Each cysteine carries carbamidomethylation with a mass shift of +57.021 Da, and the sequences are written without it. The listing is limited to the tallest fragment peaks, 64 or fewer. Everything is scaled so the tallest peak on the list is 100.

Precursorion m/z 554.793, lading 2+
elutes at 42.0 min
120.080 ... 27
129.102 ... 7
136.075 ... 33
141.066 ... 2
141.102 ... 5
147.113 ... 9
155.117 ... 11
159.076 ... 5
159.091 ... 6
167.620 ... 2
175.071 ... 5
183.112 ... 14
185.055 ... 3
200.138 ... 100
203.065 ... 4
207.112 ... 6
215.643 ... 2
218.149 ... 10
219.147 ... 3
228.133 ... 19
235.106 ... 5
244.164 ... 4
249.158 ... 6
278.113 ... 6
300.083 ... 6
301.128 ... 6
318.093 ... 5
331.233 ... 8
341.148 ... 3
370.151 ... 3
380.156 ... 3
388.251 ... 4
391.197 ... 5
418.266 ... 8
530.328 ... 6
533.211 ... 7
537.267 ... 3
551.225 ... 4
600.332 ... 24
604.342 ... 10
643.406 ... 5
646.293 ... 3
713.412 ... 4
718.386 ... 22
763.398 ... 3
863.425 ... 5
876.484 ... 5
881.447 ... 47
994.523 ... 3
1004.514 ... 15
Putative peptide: NLYNWSIAK
Confidence: 0.99
Elemental formula: C52H77N13O14
Monoisotopic mass: 1107.5713 Da
Share of listed intensity explained: 59%
Bond coverage: 8 of 8
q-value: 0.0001
Neutral mass: 1107.571 Da
Annotation: 147.11 -> y1; 218.15 -> y2; 331.23 -> y3; 418.27 -> y4; 604.34 -> y5; 718.39 -> y6; 881.45 -> y7; 994.52 -> y8; 228.13 -> b2; 391.20 -> b3; 129.10 -> y1-H2O; 200.14 -> a2; 278.11 -> int(YN); 301.13 -> int(NW); 551.23 -> int(YNWS); 136.08 -> immonium Y; 159.09 -> immonium W

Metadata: Organism(s): Caenorhabditis elegans. Experimental condition: material: embryos; treatment: heat stress (26 °C); extract: GFP-Trap immunoprecipitation. Digestion of the proteins employed trypsin. Fragment spectra were generated by HCD and measured on Orbitrap Exploris 480.